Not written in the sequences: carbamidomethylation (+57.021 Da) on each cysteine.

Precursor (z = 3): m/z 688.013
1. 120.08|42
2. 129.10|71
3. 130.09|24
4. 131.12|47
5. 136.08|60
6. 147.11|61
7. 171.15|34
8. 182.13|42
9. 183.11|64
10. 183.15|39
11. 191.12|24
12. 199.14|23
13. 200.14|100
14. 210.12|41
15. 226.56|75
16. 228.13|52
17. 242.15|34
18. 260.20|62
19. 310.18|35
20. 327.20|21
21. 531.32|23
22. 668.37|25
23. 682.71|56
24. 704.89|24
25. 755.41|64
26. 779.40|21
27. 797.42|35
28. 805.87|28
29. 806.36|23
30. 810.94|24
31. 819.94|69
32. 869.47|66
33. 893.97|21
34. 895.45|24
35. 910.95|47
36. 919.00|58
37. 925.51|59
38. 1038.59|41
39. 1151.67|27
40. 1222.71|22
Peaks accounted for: 147.11 y1 +K | 805.87 y13^2 | 910.95 y15^2 +PI | 242.15 b2 +LQ | 129.10 y1-H2O | 130.09 y1-NH3 | 136.08 immonium Y
Candidates, best first:
1. LQPIWDRYNAISDDEVK [low, 60%]
2. something else [low, 40%]
Observed mass: 2061.017 Da
Probable co-eluting peptide: QVVVETADALIKEHGVDLK (3+, m/z 688.72): 228.13 b2 | 260.20 y2 | 327.20 b3 | 668.37 y6 | 797.42 y7 | 925.51 y8 | 1038.59 y9 | 1151.67 y10 | 1222.71 y11

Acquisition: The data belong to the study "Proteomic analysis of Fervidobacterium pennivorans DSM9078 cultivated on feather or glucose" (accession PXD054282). Sample species: Fervidobacterium pennivorans DSM 9078. Recorded for this sample: strain: DSM 9078; genome: CP003260. The enzyme used for digestion was trypsin. Instrument = Orbitrap Exploris 480.